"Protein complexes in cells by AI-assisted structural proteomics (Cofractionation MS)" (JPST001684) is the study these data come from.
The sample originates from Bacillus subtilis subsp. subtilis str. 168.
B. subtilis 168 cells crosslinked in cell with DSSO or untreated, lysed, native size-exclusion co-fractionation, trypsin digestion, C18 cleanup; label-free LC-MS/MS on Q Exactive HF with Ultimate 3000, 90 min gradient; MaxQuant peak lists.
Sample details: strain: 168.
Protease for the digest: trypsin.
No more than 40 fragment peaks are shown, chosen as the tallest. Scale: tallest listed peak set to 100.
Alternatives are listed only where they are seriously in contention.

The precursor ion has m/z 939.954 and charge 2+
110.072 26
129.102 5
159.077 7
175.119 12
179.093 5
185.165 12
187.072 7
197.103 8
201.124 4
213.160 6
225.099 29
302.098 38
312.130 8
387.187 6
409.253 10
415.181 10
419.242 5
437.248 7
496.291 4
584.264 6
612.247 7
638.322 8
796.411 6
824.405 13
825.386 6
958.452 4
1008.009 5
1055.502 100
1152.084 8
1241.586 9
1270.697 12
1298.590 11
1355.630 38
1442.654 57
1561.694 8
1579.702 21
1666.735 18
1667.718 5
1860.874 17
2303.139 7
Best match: IVSHSGGWPGYSTMMIR (prob. 0.99)
Calculated monoisotopic mass: 1877.8917 Da; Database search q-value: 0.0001; Protein: Penicillin-binding protein 4* (pbpE, P32959); Observed mass: 1877.893 Da; Stretches of unproven order: I1-V2, G10-M14, M15-I16
Labelled peaks: 1055.502 -> y9, 1442.654 -> y13, 1355.630 -> y12, 225.099 -> int. SH, 110.072 -> immonium H, 1579.702 -> y14, 1666.735 -> y15, 824.405 -> b8, 185.165 -> a2, 175.119 -> y1, 1298.590 -> y11, 409.253 -> a4, 1241.586 -> y10, 312.130 -> int. SHS, 638.322 -> b7, 1561.694 -> y14-H2O, 197.103 -> int. SH-CO, 437.248 -> b4, 796.411 -> a8, 213.160 -> b2, 419.242 -> y3, 958.452 -> y8